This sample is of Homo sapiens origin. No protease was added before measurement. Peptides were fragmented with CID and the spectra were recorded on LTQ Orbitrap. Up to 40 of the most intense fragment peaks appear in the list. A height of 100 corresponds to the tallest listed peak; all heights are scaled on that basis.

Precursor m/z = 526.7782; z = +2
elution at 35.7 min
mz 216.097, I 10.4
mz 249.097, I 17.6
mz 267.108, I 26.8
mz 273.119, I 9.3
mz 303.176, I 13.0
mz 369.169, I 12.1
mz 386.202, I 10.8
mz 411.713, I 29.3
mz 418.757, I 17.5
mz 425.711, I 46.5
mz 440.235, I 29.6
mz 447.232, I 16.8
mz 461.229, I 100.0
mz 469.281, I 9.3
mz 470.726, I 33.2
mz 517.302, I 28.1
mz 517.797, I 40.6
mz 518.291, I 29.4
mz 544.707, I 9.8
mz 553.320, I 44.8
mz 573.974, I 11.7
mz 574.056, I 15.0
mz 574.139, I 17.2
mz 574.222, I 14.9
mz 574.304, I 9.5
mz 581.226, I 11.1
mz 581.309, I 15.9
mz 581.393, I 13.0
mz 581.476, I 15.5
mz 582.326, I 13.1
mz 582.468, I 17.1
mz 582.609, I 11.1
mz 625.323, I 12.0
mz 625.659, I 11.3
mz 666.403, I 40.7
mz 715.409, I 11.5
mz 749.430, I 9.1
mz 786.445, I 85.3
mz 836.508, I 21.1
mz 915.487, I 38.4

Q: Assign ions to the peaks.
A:
715.409: y6
786.445: y7 +A
915.487: y8 +E
267.108: b2 +HE
369.169: b6(2+)
425.711: b7(2+) +I
461.229: b8(2+) +A
249.097: b2-H2O

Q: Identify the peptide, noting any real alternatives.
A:
* HEAERNIAL [firm]

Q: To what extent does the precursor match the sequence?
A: m/z (calc) = 526.7778; error = +0.8 ppm.